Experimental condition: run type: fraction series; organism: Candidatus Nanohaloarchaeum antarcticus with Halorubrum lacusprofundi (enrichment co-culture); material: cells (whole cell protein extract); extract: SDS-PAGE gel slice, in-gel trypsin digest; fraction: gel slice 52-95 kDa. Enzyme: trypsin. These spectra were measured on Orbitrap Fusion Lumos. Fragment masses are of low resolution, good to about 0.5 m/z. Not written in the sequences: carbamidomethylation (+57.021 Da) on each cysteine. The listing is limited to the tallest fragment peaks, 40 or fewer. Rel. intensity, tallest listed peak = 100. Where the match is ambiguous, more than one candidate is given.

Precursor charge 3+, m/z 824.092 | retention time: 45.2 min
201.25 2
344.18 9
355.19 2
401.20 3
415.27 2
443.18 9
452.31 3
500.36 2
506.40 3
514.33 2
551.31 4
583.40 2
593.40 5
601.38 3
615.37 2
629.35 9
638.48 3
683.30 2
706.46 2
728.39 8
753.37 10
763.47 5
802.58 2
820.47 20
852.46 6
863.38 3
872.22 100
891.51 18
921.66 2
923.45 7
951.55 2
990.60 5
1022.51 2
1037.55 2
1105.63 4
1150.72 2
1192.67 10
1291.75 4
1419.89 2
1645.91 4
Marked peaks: 872.22: y(17)^2, 820.47: y(8), 891.51: y(9), 1192.67: y(12), 443.18: b(4), 629.35: b(5), 344.18: b(3), 728.39: b(6), 763.47: y(7), 990.60: y(10), 593.40: y(5), 1105.63: y(11), 1291.75: y(13), 1645.91: y(16), 601.38: a(5), 506.40: y(4), 921.66: y(18)^2, 415.27: a(4), 1419.89: y(14), 706.46: y(6), 201.25: a(2)
Proposed sequence: DIDVWVPPEQVSDVAGGLSALFR
Est. probability: 99%
PTMs: none | Molecular formula: C112H172N28O35 | Monoisotopic mass: 2469.2540 Da | Intensity explained: 79% | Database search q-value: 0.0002 | Precursor neutral mass: 2469.254 Da